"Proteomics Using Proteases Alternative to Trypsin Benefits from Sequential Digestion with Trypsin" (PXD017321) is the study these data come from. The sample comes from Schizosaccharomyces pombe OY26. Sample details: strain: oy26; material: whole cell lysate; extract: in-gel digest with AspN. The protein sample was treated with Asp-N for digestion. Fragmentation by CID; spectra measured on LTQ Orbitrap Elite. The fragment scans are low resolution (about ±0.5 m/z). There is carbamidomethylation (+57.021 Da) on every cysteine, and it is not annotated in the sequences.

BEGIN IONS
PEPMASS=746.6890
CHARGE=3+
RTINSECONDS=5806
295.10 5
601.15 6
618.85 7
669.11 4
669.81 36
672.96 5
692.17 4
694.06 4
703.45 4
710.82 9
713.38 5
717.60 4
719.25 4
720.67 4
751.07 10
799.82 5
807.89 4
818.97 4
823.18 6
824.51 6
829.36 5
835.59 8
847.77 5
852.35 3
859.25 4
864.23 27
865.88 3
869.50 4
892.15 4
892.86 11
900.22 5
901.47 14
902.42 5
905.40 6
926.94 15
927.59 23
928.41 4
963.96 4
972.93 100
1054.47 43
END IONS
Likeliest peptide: DAIKQFSDIYRYPEGCYL
Certainty: secure, 99%
Modified residues: only the fixed ones
Chemical formula: C102H148N24O31S
Explained intensity: 61%
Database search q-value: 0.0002
Protein match: NAD-dependent malic enzyme (mae2, P40375)
Residues: 109-126
Measured neutral mass: 2237.045 Da
Peak labels: 295.10: y2; 669.81: b11^2; 703.45: b6; 751.07: b12^2; 864.23: b14^2; 892.86: b15^2; 901.47: y7; 902.42: y7+i; 905.40: b8; 972.93: b16^2; 1054.47: b17^2